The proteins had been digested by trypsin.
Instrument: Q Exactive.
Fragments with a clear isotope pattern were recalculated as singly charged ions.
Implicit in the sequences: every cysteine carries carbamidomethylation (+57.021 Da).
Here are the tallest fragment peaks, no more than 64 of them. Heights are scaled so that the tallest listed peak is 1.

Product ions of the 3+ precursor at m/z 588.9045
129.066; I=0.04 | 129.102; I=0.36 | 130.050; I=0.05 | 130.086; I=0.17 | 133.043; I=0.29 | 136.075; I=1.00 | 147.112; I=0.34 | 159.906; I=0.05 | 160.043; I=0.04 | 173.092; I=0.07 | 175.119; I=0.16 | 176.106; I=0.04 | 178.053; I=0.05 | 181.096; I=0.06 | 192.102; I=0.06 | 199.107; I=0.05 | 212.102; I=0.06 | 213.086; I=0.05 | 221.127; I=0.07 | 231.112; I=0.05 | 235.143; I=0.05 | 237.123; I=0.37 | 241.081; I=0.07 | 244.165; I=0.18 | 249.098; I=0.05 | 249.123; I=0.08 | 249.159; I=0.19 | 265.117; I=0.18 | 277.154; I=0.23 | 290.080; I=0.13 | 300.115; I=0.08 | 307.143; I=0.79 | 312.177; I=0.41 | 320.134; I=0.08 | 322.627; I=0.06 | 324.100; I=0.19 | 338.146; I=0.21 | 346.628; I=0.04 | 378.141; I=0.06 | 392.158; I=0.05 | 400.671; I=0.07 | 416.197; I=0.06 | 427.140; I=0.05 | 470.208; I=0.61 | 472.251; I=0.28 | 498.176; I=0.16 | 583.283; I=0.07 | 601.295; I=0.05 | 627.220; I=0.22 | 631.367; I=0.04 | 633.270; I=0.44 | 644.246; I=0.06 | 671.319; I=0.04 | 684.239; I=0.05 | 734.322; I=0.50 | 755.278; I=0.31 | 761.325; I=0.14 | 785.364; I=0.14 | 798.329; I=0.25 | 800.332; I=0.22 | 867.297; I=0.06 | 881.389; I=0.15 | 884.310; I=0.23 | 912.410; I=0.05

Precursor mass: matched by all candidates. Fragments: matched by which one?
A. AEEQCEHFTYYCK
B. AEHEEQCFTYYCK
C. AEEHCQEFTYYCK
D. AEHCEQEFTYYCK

AEHCEQEFTYYCK (D). b and y ions that find a matching peak: 7 for A, 8 for B, 10 for C and 12 for D.

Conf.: 0.99
Peak labels: 129.10: y1-H2O, 130.09: y1-NH3, 133.04: imm(C(cam)), 136.08: imm(Y), 147.11: y1, 173.09: a2, 221.13: internal FT-CO, 231.11: internal FT-H2O, 237.12: internal TY-CO, 249.12: internal FT, 265.12: internal TY, 290.08: internal CE, 307.14: y2, 320.13: b3-H2O, 324.10: internal YC, 338.15: b3, 378.14: b6++, 427.14: internal EHC, 470.21: y3, 498.18: b4, 627.22: b5, 633.27: y4, 734.32: y5, 755.28: b6, 867.30: b7-NH3, 881.39: y6, 884.31: b7